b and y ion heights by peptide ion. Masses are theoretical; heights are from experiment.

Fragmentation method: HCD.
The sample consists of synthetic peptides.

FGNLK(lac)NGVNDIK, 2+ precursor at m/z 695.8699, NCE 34
147.113,0.43 y1;
205.097,0.30 b2;
260.197,0.48 y2;
319.140,0.92 b3;
375.224,0.12 y3;
432.224,0.25 b4;
489.267,0.36 y4;
536.803,0.06 y9^2;
588.335,0.08 y5;
632.340,0.11 b5;
645.357,0.43 y6;
746.383,0.03 b6;
759.400,1.00 y7;
959.516,0.89 y8;
1072.600,0.25 y9;
1131.543,0.04 b10;
1186.643,0.06 y10;
1243.664,0.13 y11

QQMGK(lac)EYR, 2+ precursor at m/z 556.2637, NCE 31
175.119,0.32 y1;
257.124,0.16 b2;
334.174,0.04 y4^2;
338.182,0.51 y2;
362.685,0.04 y5^2;
387.676,0.01 b6^2;
388.165,0.03 b3;
428.205,0.21 y6^2;
445.186,0.05 b4;
467.225,0.46 y3;
492.234,0.01 y7^2;
645.302,0.01 b5;
667.341,0.14 y4;
724.362,1.00 y5;
774.345,0.01 b6;
855.403,0.87 y6;
937.408,0.01 b7;
983.461,0.04 y7

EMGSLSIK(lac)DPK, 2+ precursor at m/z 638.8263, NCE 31
147.113,0.68 y1;
244.166,1.00 y2;
261.090,0.15 b2;
359.193,0.13 y3;
380.216,0.01 y6^2;
405.144,0.05 b4;
436.758,0.01 y7^2;
480.274,0.01 y8^2;
517.247,0.03 b9^2;
518.228,0.02 b5;
559.309,0.24 y4;
672.393,0.22 y5;
759.425,0.61 y6;
872.509,0.18 y7;
918.460,0.02 b8;
959.541,0.08 y8;
1016.562,0.51 y9;
1130.540,0.01 b10

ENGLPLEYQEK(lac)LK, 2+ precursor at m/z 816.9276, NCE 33
147.113,0.03 y1;
244.093,0.14 b2;
260.197,0.03 y2;
301.114,0.49 b3;
414.198,0.03 b4;
460.313,0.09 y3;
511.251,0.01 b5;
589.356,0.09 y4;
610.332,0.15 y9^2;
666.874,0.01 y10^2;
717.414,0.07 y5;
880.477,0.19 y6;
1009.520,0.23 y7;
1122.604,0.11 y8;
1219.657,1.00 y9;
1332.741,0.01 y10;
1389.762,0.03 y11

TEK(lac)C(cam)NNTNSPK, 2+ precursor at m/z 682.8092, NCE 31
147.113,0.18 y1;
231.098,0.47 b2;
244.166,1.00 y2;
331.198,0.30 y3;
431.214,0.46 b3;
445.241,0.19 y4;
546.288,0.05 y5;
591.244,0.13 b4;
660.331,0.24 y6;
774.374,0.64 y7;
1121.453,0.02 b9